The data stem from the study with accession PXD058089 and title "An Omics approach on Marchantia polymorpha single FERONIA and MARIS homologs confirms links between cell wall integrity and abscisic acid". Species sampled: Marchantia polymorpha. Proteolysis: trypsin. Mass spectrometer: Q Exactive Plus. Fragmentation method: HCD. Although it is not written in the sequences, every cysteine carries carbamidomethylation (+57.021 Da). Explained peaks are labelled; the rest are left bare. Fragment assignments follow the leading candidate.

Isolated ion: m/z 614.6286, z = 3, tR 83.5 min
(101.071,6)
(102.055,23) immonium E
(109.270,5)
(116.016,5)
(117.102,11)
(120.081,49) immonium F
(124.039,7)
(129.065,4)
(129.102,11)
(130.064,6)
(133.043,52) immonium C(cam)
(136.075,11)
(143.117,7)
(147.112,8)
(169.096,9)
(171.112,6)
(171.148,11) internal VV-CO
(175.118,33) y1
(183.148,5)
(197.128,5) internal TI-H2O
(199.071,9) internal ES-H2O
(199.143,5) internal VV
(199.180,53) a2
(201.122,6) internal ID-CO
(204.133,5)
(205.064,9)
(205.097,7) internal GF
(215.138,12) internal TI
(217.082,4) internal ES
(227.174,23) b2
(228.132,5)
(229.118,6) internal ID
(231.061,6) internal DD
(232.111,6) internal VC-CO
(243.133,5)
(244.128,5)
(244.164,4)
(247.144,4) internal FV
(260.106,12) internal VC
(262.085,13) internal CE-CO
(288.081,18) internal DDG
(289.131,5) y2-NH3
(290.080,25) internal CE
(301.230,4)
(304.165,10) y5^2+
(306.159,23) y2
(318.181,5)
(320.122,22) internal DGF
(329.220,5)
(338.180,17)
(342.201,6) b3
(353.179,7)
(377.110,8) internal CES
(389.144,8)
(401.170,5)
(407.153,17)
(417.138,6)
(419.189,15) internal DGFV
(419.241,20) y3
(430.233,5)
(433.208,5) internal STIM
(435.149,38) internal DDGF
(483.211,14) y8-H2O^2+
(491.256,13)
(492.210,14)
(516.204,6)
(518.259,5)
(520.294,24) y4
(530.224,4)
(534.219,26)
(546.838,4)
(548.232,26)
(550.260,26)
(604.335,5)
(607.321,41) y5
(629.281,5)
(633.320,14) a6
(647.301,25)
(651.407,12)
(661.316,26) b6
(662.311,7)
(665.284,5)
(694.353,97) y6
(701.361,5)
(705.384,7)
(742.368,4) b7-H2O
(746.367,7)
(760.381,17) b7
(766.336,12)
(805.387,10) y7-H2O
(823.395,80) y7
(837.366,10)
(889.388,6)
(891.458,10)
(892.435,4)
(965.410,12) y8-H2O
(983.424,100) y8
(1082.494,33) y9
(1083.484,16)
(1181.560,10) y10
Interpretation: IIDDGFVVCESSTIMR
ID confidence: near certain
Could also be: none close
Modified residues: only the fixed ones
Monoisotopic mass: 1840.8699 Da
Matched intensity: 68%
Bond coverage: 12 of 15
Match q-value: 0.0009
Termini: one end was not made by the enzyme
Order taken from the database: D4-F6